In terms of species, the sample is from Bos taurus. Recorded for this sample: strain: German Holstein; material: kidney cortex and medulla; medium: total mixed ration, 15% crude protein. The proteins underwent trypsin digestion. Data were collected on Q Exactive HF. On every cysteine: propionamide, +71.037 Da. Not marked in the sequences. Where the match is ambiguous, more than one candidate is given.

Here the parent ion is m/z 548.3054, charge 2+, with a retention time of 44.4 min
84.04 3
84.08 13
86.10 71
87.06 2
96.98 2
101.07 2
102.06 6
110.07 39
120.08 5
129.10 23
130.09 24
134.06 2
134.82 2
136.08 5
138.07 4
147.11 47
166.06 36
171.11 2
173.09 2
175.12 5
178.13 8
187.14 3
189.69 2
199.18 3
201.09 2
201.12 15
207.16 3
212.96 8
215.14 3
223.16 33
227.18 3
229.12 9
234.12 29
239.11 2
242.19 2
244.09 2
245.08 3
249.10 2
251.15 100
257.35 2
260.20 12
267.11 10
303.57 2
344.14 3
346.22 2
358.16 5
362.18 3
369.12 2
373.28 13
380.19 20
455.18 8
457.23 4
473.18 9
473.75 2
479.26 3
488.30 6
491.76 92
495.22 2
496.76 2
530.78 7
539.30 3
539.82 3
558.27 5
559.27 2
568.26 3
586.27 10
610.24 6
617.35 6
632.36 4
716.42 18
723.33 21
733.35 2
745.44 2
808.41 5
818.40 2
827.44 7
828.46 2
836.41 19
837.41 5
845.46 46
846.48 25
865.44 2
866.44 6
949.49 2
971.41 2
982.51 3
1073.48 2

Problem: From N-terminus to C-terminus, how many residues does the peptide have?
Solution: Number of residues: 9.

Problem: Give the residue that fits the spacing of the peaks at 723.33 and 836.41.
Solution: Between the peaks lies a gap of 113.08, matching leucine or isoleucine (L/I), for which the residue mass is 113.08.

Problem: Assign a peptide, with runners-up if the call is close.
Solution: LHEVEDLIK
Reliability: firm

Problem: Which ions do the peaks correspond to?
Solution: 147.11 [y1 +K], 260.20 [y2 +I], 373.28 [y3 +L], 488.30 [y4 +D], 617.35 [y5 +E], 716.42 [y6 +V], 845.46 [y7 +E], 982.51 [y8 +H], 491.76 [y8^2], 251.15 [b2 +LH], 380.19 [b3 +E], 479.26 [b4 +V], 723.33 [b6 +ED], 836.41 [b7 +L], 949.49 [b8 +I], 129.10 [y1-H2O], 130.09 [y1-NH3], 242.19 [y2-H2O], 827.44 [y7-H2O], 362.18 [b3-H2O], 818.40 [b7-H2O], 223.16 [a2], 539.30 [prec-H2O^2], 199.18 [internal LI-CO], 201.12 [internal EV-CO], 227.18 [internal LI], 229.12 [internal EV], 239.11 [internal HE-CO], 245.08 [internal ED], 249.10 [internal HE-H2O], 267.11 [internal HE], 344.14 [internal VED], 358.16 [internal EVE], 457.23 [internal VEDL], 473.18 [internal EVED], 495.22 [internal HEVE], 84.04 [Imm-E-H2O], 84.08 [Imm-K-NH3], 86.10 [Imm-L/I], 102.06 [Imm-E], 110.07 [Imm-H]

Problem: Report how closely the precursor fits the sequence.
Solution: Compared with the calculated m/z (548.3059), the error amounts to -0.8 ppm.

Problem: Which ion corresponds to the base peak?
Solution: m/z 251.15 corresponds to b2, i.e. the first 2 residues (LH), charge 1+.

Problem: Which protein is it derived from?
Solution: Phenazine biosynthesis-like domain-containing protein (PBLD, Q2HJF4), residues 133 to 141.

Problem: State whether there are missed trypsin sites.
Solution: Zero.